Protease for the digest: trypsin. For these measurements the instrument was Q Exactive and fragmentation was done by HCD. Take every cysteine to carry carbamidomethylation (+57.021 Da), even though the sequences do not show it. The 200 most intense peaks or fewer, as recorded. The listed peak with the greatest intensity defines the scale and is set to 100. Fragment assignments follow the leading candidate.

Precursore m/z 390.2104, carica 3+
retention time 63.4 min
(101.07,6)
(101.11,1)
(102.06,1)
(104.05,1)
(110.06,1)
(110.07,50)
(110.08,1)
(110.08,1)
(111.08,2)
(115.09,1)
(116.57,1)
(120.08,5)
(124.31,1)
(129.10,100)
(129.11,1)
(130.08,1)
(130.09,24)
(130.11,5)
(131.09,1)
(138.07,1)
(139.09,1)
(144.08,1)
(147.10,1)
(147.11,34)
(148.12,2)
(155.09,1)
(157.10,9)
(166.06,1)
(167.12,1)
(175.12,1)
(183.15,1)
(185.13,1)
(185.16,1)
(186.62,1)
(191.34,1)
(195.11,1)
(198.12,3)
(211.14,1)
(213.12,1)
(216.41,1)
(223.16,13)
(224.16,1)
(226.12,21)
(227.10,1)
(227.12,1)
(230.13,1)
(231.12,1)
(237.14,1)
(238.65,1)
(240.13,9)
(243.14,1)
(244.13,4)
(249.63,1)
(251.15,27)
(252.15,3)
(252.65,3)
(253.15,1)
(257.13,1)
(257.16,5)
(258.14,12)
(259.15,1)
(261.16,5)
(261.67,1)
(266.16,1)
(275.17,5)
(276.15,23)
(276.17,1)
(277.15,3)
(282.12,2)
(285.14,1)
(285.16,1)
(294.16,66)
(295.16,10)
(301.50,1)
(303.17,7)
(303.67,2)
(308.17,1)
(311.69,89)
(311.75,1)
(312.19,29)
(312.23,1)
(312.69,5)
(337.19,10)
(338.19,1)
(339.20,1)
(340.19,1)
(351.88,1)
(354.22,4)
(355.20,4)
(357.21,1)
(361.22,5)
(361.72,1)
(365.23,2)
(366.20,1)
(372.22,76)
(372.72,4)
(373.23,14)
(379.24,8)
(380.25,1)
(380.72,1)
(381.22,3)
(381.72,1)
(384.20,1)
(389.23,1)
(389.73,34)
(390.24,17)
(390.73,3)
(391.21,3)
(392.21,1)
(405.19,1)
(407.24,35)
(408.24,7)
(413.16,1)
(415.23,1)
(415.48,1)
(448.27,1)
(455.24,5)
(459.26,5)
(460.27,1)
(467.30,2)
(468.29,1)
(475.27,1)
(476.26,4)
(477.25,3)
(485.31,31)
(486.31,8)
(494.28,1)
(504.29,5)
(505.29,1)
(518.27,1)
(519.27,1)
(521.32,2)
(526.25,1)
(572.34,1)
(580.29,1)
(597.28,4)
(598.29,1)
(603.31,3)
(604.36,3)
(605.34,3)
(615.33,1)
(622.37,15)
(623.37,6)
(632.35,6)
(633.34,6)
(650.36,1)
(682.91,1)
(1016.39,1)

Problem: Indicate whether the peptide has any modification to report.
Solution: Nope.

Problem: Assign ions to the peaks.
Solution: 129.10 y1-H2O, 372.22 y3, 110.07 immonium H, 147.11 y1, 130.09 y1-NH3, 373.23 y3 isotope, 258.14 y2-NH3, 101.07 immonium Q, 275.17 y2, 459.26 y4, 257.16 y2-H2O, 354.22 y3-H2O, 597.28 b6, 355.20 y3-NH3, 282.12 b3, 111.08 immonium H isotope, 148.12 y1 isotope, 384.20 precursor-H2O+++, 598.29 b6 isotope, 413.16 b4, 104.05 immonium M, 572.34 y5, 276.17 y2 isotope, 131.09 y1-NH3 isotope, 186.62 y3++, 526.25 b5, 101.11 immonium K, 259.15 y2-NH3 isotope, 230.13 y4++

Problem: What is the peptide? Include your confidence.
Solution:
#1 GSHMLALSPQK - 0.99

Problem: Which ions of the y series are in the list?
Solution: y1, y2, y3, y4 and y5.

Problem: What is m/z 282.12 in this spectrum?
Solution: Peak at m/z 282.12, assigned b3: the first 3 residues (GSH), charge 1+.

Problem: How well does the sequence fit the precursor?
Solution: Theoretical m/z 390.2096; mass error +2.0 ppm.